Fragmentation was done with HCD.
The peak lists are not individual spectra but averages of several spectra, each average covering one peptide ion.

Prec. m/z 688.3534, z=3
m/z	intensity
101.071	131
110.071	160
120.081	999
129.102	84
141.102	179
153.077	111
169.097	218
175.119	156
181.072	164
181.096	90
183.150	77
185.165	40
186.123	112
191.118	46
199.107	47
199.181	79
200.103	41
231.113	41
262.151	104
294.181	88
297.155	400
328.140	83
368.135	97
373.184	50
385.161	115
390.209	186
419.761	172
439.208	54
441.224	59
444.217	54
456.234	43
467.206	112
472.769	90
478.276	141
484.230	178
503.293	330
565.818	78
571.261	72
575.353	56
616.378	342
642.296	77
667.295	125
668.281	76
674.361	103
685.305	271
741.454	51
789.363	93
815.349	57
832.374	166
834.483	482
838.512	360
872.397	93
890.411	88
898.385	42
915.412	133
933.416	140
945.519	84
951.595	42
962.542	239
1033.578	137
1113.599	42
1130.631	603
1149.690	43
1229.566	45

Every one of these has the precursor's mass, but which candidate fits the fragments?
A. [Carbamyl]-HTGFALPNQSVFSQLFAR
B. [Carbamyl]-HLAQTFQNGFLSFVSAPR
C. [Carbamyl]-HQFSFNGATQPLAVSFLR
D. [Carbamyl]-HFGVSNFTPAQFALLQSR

D; [Carbamyl]-HFGVSNFTPAQFALLQSR.

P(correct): 99%
Fragment matches:
| m/z | ion |
|---|---|
| 101.071 | immonium Q |
| 110.071 | immonium H |
| 120.081 | immonium F |
| 141.102 | internal PA-CO |
| 153.077 | a1 |
| 169.097 | internal PA |
| 175.119 | y1 |
| 181.072 | b1 |
| 181.096 | internal TP-H2O |
| 199.107 | internal TP |
| 200.103 | internal AQ |
| 262.151 | y2 |
| 297.155 | internal PAQ |
| 328.140 | b2 |
| 373.184 | y3-NH3 |
| 385.161 | b3 |
| 390.209 | y3 |
| 444.217 | internal PAQF |
| 456.234 | a4 |
| 472.769 | y8-H2O++ |
| 484.230 | b4 |
| 503.293 | y4 |
| 565.818 | y10++ |
| 571.261 | b5 |
| 616.378 | y5 |
| 667.295 | b6-H2O |
| 668.281 | b6-NH3 |
| 685.305 | b6 |
| 815.349 | b7-NH3 |
| 832.374 | b7 |
| 834.483 | y7 |
| 915.412 | b8-H2O |
| 933.416 | b8 |
| 945.519 | y8-NH3 |
| 962.542 | y8 |
| 1033.578 | y9 |
| 1113.599 | y10-NH3 |
| 1130.631 | y10 |
| 1229.566 | b11 |